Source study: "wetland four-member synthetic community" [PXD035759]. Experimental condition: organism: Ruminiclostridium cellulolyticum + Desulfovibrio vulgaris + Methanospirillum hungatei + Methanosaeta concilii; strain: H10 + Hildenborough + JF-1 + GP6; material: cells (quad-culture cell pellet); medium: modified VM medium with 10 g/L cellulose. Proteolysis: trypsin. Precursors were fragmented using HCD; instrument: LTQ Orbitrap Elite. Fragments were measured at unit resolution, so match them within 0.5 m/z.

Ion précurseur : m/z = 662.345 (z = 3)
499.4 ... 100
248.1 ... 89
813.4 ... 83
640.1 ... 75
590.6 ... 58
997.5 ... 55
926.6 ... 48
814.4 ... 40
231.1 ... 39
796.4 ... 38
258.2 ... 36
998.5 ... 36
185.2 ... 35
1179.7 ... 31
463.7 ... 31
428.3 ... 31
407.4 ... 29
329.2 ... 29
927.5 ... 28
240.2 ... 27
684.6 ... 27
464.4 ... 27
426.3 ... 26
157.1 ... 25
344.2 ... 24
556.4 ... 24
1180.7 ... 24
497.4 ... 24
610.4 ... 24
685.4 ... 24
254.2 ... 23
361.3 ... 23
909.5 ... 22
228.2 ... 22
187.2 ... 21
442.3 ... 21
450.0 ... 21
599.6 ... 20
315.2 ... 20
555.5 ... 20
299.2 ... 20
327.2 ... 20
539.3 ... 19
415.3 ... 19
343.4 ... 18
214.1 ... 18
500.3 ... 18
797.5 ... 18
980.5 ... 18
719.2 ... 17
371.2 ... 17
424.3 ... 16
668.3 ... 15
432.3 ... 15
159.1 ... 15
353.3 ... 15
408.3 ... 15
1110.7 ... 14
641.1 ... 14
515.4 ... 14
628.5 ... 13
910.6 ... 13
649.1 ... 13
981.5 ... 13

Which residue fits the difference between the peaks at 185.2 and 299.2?
The residue matching the gap of 114.0 is asparagine (N), residue mass 114.0.

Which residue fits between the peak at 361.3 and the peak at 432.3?
Gap of 71.0 observed, consistent with residue mass 71.0 for alanine (A).

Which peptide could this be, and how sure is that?
LANEAGEQIALSVASVALND
Assignment confidence: 0.99

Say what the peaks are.
157.1 = a2; 185.2 = b2; 231.1 = y2-17; 248.1 = y2; 299.2 = b3; 344.2 = y3-17; 361.3 = y3; 415.3 = y4-17; 428.3 = b4; 432.3 = y4; 499.4 = b10^2 or b5; 539.3 = b6-17; 590.6 = b12-18^2; 599.6 = b12^2; 640.1 = b13-18^2; 649.1 = b13^2; 668.3 = b7-17; 684.6 = b14^2; 719.2 = b15-18^2; 796.4 = b8-17; 797.5 = b8-17+i; 813.4 = b8; 814.4 = b8+i; 909.5 = b9-17; 910.6 = b9-17+i; 926.6 = b9 or b19^2; 997.5 = b10; 998.5 = b10+i; 1110.7 = b11; 1179.7 = b12-18; 1180.7 = b12-18+i

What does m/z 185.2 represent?
The m/z 185.2 peak is b2, meaning the first 2 residues (LA), charge 1+.